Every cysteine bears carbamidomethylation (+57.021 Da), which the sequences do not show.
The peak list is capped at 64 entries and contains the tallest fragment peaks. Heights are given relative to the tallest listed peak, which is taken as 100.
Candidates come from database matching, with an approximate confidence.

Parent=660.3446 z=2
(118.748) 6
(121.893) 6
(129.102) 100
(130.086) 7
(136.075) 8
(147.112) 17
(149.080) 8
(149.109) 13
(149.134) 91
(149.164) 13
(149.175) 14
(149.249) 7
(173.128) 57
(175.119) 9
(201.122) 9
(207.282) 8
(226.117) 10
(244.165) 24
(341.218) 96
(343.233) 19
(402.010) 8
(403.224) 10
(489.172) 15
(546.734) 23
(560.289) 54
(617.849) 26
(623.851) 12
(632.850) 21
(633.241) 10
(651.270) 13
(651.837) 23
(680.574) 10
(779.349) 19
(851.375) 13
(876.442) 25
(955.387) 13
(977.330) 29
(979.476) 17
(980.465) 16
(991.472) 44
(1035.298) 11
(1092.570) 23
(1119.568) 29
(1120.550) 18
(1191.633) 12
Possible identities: {"SIKDDEYKPPK": "very high, 99%"}
Modified residues: none | Molecular formula: C59H94N14O20 | Calculated mass: 1318.6769 Da | Backbone bonds with an ion: 7 of 10 | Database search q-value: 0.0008 | Precursor neutral mass: 1318.675 Da | Termini: one end was not made by the enzyme
Identified fragments:
129.102,y1-H2O
130.086,y1-NH3
136.075,imm Y
147.112,y1
173.128,a2
201.122,b2
244.165,y2
341.218,y3
560.289,y9^2
651.837,precursor-NH3^2
851.375,b7
876.442,y7
979.476,b8
991.472,y8
1119.568,y9

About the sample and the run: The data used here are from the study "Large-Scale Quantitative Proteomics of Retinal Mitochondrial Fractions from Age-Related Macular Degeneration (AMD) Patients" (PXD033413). The origin of the sample is Homo sapiens. Experimental condition: material: retinal pigment epithelium, organelle-enriched fraction; clinical group: no AMD (Minnesota Grading System stage 1). Proteolysis was carried out with trypsin. Instrument of acquisition: Orbitrap Fusion Lumos.